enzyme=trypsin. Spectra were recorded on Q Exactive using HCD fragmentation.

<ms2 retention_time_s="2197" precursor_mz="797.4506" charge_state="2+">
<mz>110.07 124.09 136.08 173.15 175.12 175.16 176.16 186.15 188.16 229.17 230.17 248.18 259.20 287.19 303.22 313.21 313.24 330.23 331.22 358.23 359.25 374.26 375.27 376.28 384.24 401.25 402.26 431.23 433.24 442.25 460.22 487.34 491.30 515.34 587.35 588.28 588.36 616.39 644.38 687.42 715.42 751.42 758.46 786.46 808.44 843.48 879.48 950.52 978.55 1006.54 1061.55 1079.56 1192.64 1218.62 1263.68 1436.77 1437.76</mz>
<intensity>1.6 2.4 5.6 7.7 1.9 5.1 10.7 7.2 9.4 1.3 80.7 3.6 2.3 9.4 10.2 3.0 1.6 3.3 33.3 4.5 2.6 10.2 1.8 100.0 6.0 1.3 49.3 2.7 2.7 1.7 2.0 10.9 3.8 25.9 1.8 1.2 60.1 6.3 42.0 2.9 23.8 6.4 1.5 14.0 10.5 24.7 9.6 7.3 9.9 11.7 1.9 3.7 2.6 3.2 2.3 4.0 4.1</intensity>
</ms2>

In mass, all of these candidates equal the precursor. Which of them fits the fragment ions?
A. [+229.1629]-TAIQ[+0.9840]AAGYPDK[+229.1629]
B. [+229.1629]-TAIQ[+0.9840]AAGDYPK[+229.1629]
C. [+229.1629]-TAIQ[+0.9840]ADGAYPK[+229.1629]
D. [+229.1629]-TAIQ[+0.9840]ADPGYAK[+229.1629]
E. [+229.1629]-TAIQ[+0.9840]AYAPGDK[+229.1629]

(A)

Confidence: confident
Peak annotations: 136.08 immonium Y; 230.17 tag ion; 303.22 a1+; 331.22 b1+; 359.25 y1-NH3+; 374.26 a2+; 376.28 y1+; 384.24 b2-H2O+; 402.26 b2+; 487.34 a3+; 491.30 y2+; 515.34 b3+; 588.36 y3+; 616.39 a4+; 644.38 b4+; 687.42 a5+; 715.42 b5+; 751.42 y4+; 758.46 a6+; 786.46 b6+; 808.44 y5+; 843.48 b7+; 879.48 y6+; 950.52 y7+; 978.55 a8+; 1006.54 b8+; 1061.55 y8-H2O+; 1079.56 y8+; 1192.64 y9+; 1218.62 b10+; 1263.68 y10+